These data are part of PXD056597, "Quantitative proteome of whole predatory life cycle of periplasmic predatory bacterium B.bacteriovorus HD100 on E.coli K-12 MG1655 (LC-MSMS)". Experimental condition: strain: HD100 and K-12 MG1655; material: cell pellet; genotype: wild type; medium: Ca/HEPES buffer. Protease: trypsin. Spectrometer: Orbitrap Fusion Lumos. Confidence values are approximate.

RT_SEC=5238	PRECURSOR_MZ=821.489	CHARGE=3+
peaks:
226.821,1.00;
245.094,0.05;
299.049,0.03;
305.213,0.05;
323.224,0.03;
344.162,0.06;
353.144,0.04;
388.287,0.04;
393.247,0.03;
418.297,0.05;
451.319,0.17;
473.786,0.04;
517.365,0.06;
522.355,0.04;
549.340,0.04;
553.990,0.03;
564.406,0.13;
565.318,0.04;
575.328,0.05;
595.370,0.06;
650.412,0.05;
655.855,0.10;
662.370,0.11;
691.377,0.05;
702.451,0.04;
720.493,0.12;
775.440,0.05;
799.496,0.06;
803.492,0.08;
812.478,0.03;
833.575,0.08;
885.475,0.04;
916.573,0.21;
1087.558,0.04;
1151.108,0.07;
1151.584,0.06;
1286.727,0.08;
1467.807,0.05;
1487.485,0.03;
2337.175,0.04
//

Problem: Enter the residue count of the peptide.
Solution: The peptide has 18 residues.

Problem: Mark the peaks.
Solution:
y1 451.32
y2 564.41
y4 720.49
y5 833.58
b1 418.30
b4 702.45
b5 803.49
b6 916.57
b10 1286.73
int PM(ox)V 344.16
whole tag 305.21

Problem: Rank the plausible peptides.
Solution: (tmtpro)-LGLNTLPGSEPM(ox)VLGVLK(tmtpro)
Confidence: 99%
Other candidates: none

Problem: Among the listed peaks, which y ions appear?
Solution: y1, y2, y4 and y5.

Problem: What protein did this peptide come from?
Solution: Uncharacterized protein (Bd2683, Q6MJT5), residues 320 to 337.